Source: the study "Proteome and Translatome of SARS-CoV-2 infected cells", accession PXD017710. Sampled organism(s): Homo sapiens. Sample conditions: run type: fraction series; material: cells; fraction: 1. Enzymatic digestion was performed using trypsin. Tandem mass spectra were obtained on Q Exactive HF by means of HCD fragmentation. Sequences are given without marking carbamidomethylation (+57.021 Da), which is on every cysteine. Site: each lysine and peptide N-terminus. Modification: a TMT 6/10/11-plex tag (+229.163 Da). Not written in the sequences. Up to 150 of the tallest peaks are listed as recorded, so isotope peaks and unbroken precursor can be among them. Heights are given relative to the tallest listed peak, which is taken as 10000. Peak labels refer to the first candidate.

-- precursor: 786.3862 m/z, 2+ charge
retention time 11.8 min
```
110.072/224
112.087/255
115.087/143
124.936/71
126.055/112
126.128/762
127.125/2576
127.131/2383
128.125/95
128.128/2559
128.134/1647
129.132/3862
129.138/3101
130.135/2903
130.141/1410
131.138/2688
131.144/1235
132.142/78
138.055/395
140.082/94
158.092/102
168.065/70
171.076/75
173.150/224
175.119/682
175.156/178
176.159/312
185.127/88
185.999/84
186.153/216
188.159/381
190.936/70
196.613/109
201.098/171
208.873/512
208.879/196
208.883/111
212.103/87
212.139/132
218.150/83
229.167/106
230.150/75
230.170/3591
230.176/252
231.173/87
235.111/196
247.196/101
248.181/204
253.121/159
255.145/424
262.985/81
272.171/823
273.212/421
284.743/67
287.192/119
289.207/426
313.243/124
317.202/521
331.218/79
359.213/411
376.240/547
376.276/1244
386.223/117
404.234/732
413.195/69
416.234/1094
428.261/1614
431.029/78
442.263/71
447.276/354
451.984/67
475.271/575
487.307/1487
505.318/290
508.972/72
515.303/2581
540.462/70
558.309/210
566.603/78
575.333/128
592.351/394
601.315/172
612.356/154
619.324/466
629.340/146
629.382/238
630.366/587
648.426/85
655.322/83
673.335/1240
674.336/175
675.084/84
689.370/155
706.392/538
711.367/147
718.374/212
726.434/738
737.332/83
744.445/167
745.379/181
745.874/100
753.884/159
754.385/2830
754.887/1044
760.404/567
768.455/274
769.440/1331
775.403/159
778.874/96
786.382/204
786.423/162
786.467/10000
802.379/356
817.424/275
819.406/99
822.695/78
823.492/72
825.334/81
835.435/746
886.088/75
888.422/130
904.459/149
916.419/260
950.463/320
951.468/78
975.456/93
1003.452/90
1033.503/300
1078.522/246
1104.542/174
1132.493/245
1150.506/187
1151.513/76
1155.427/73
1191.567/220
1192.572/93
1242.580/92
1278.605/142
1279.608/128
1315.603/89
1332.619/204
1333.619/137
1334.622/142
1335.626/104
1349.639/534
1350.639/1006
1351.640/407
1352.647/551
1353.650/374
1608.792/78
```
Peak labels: 126.13 reporter, 127.13 reporter, 127.13 reporter, 128.13 reporter, 128.13 reporter, 128.13 reporter, 129.13 reporter, 129.14 reporter, 130.14 reporter, 130.14 reporter, 131.14 reporter, 131.14 reporter, 132.14 reporter isotope, 230.17 cleaved tag, 231.17 cleaved tag isotope, 289.21 a1, 317.20 b1, 376.24 a2, 376.28 y1, 386.22 b2-H2O, 404.23 b2, 447.28 a3, 475.27 b3, 487.31 y2-H2O, 505.32 y2, 558.31 b4-CH4SO, 592.35 y3, 673.34 b5-CH4SO, 674.34 b5-CH4SO isotope, 689.37 y4-NH3, 706.39 y4, 737.33 b5, 754.39 parent-CH4SO++, 754.89 parent-CH4SO++ isotope, 786.38 parent++, 802.38 b6-CH4SO, 817.42 y5-H2O, 835.44 y5, 916.42 b7-CH4SO, 950.46 y6, 951.47 y6 isotope, 1003.45 b8-CH4SO, 1033.50 y7-CH4SO, 1104.54 y8-CH4SO, 1132.49 b9-CH4SO, 1191.57 y9-CH4SO, 1192.57 y9-CH4SO isotope
Leading candidate: SSAM[+15.9949]DENSEK [0.99]
Modified residues: oxidation on M4 | Chemical formula: C57[13C]8H108N14[15N]2O26S | Theoretical neutral mass: 1570.7550 Da | Mass error: +1.8 ppm | Backbone bonds with an ion: 9 of 9 | Source protein: Proteinase-activated receptor 2 (F2RL1, P55085) | Position in protein: 271-280 | Taxon: Homo sapiens | Neutral mass: 1570.758 Da | Order taken from the database: none